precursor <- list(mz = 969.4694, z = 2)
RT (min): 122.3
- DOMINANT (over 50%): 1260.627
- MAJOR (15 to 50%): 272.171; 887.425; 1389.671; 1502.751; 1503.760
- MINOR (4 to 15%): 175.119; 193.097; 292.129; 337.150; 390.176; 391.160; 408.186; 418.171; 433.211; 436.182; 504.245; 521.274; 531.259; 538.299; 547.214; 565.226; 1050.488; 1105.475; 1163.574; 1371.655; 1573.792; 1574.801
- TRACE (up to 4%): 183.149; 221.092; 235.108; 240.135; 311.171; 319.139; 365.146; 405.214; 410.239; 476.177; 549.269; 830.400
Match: GSGYAIEPLYGYETVYR 0.99
Modified residues: none; Bond coverage: 10 of 16; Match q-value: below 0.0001; Protein match: Outer membrane protein beta-barrel domain-containing protein (B9G79_08910, A0A1Z3N886); Position in protein: 28-44; Protein's organism: Bdellovibrio bacteriovorus; Order not fixed by the main ion series: G1-Y4, Y12-E13, T14-Y16
Identified fragments:
175.119: y1
538.299: y4
830.400: y6
887.425: y7
1050.488: y8
1163.574: y9
1260.627: y10
1389.671: y11
1502.751: y12
1573.792: y13
365.146: b4
436.182: b5
549.269: b6
521.274: y4-NH3
1371.655: y11-H2O
418.171: b5-H2O
531.259: b6-H2O
337.150: a4
408.186: a5
193.097: int(GY-CO)
221.092: int(GY)
235.108: int(YA)
292.129: int(GYA)
405.214: int(GYAI)
1503.760: y12 isotope
1574.801: y13 isotope

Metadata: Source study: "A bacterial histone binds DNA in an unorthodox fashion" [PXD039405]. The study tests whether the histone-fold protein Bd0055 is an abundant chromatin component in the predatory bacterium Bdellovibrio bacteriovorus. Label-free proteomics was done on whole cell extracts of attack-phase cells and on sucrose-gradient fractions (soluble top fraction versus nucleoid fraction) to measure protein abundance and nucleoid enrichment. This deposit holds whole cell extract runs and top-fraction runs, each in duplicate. Conditions of this sample: organism: Bdellovibrio bacteriovorus; material: cells; extract: whole cell extract; method: Q Exactive, HCD, 120 min gradient. Peptides were produced with trypsin as the protease. The peptide ions were fragmented by HCD.